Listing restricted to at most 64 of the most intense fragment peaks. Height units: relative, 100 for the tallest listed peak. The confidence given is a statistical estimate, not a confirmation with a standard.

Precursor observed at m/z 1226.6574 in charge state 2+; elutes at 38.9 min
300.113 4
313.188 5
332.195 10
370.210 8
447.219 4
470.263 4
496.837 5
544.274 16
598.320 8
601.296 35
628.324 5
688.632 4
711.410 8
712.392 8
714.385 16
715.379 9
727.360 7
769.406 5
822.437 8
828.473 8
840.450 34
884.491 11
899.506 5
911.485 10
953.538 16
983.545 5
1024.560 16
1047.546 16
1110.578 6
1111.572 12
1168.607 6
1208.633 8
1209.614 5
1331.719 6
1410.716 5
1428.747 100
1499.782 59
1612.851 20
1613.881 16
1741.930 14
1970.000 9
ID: ALQGLDLEIAPGQVYGLLGPN[Deamidated]GAGK
Reliability: 0.98
Mods: deamidation on N21; Chemical formula: C110H178N28O35; Error: -0.3 ppm; Intensity explained: 76%; Bonds covered: 16 of 24; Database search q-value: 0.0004; Source protein: PilH (pilH, O30385); Protein's organism: Myxococcus xanthus; Measured neutral mass: 2451.300 Da; Stretches of unproven order: A1-Q3, G12-V14, G16-L17, G22-K25
Fragment annotation: b3 (313.188); y4 (332.195); b4 (370.210); y5 (447.219); y6 (544.274); b6 (598.320); y7 (601.296); b7 (711.410); y8 (714.385); b8-H2O (822.437); b8 (840.450); y10 (884.491); b9 (953.538); b10 (1024.560); y11 (1047.546); y14 (1331.719); y15 (1428.747); y16 (1499.782); y17 (1612.851); y18 (1741.930); y20 (1970.000)

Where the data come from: Species sampled: Myxococcus xanthus DK 1622. Conditions of this sample: strain: DK1622 background; material: cells. Protease used: trypsin. Tandem mass spectra were obtained on Orbitrap Exploris 480 by means of HCD fragmentation.